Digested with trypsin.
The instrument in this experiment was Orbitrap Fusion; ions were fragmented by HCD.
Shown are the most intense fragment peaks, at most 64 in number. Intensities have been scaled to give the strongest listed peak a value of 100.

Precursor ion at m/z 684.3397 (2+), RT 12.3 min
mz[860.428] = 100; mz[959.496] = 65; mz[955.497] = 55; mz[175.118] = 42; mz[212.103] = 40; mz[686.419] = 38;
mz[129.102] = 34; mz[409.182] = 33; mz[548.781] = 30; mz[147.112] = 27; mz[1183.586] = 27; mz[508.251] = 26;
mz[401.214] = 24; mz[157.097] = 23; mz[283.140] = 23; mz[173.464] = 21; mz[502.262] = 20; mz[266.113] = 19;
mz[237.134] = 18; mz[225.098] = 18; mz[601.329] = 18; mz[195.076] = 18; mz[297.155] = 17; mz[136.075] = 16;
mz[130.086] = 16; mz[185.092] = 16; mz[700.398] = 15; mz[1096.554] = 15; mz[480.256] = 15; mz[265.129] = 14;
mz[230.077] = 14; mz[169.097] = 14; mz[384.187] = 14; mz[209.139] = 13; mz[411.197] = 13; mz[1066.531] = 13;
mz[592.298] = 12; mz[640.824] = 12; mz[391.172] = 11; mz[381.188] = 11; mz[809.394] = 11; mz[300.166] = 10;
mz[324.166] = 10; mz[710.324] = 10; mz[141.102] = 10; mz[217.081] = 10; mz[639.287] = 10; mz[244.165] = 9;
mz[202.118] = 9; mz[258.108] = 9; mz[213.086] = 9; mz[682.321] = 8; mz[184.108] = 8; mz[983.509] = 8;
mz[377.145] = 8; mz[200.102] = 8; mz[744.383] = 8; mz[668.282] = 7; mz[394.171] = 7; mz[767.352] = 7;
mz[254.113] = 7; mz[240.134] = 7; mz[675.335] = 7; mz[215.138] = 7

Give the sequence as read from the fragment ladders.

The precursor is at m/z 684.3397, its charge is 2+, and its neutral mass is 1366.665 Da.

The y ladder begins at 19.018 (water plus a proton) and is read from the C-terminus:
y1 175.118: +156.100 = R
y3 401.214: +226.096 = a gap that fits E + P (order open)
y4 502.262: +101.048 = T
y5 601.329: +99.067 = V
y6 700.398: +99.069 = V
y7 860.428: +160.030 = C(+57.02)
y8 959.496: +99.068 = V
y9 1096.554: +137.058 = H
y10 1183.586: +87.032 = S
The last y ion falls 184.09 short of MH+, which corresponds to a gap that fits P + S (order open)

b-ion series, N-terminus onward, starting at 1.007 (a proton):
b2 185.092: +184.085 = a gap that fits P + S (order open)
b4 409.182: +224.090 = a gap that fits H + S (order open)
b5 508.251: +99.069 = V
b6 668.282: +160.031 = C(+57.02)
b7 767.352: +99.070 = V

Reading, N- to C-terminus: <gap 184.085>SHVC(cam)VVT<gap 226.096>R (unresolved stretches are given as masses).

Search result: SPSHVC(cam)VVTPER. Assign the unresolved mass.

184.085 Da is SP, whose residues add up to 184.085.
226.096 Da is PE, whose residues add up to 226.095.
Whole peptide: calculated 1366.666 Da, measured 1366.665.

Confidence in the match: 99%
Peaks accounted for:
- 175.118: y1
- 401.214: y3
- 502.262: y4
- 601.329: y5
- 700.398: y6
- 860.428: y7
- 959.496: y8
- 480.256: y8²⁺
- 1096.554: y9
- 548.781: y9²⁺
- 1183.586: y10
- 592.298: y10²⁺
- 640.824: y11²⁺
- 185.092: b2
- 409.182: b4
- 508.251: b5
- 668.282: b6
- 767.352: b7
- 384.187: y3-NH3
- 254.113: b3-H2O
- 391.172: b4-H2O
- 157.097: a2
- 381.188: a4
- 675.335: p-H2O²⁺
- 209.139: int(HV-CO)
- 225.098: int(SH)
- 237.134: int(HV)
- 324.166: int(SHV)